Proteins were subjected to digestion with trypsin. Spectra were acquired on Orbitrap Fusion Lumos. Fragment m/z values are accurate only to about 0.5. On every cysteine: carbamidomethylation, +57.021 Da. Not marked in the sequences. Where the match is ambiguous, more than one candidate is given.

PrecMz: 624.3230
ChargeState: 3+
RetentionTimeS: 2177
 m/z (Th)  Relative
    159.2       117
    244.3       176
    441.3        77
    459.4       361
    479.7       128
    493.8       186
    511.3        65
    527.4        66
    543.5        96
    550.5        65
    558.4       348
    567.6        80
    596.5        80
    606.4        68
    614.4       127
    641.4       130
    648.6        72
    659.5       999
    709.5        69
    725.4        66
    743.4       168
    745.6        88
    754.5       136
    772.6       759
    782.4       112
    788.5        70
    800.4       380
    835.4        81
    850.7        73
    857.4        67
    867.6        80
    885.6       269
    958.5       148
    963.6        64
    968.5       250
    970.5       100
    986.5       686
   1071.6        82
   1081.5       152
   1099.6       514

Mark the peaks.
y7 = 659.5; y8 = 772.6; b10 = 986.5; b11 = 1099.6; b9 = 800.4; y5 = 459.4; y6 = 558.4; y9 = 885.6; b10-H2O = 968.5; b10++ = 493.8; y2 = 244.3; b8 = 743.4; b11-H2O = 1081.5; y8-H2O = 754.5; y7-H2O = 641.4; b7 = 614.4; imm W = 159.2; b9-H2O = 782.4; b6 = 543.5; y10 or a11 = 1071.6; y5-H2O = 441.3; b13-H2O++ = 648.6; b8-H2O = 725.4; y10-H2O++ = 527.4; b11++ = 550.5

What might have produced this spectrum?
SPTGAEAEGWLITVGGTPK
Confidence: 98%

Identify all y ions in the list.
y2, y5, y6, y7, y8 and y9.

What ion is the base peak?
The peak at m/z 659.5 is assigned to y7, which represents the last 7 residues (TVGGTPK), charge 1+.